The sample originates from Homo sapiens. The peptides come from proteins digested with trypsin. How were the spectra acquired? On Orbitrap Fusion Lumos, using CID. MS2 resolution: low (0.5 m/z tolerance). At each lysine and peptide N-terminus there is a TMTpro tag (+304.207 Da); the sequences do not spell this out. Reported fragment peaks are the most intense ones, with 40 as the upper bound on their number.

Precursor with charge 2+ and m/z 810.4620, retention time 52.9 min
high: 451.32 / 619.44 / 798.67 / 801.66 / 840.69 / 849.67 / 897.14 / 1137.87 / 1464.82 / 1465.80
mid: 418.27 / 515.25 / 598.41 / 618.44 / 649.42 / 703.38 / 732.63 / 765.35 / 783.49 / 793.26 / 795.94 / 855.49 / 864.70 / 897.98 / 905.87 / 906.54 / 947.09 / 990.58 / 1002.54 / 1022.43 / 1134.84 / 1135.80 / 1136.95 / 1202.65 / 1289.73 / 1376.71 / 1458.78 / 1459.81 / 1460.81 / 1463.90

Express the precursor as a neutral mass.
Taking the proton mass 1.00728 off the m/z and then multiplying by 2 gives 1618.909 Da.

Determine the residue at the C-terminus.
Lysine, written K.

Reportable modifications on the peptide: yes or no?
No modification to report.

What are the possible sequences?
LAEFGAEFK
How sure: 90%

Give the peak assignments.
  451.32 y1
  598.41 y2
  798.67 y4
  855.49 y5
  1002.54 y6
  1202.65 y8
  418.27 b1
  618.44 b3
  765.35 b4
  1022.43 b7
  801.66 prec-H2O²⁺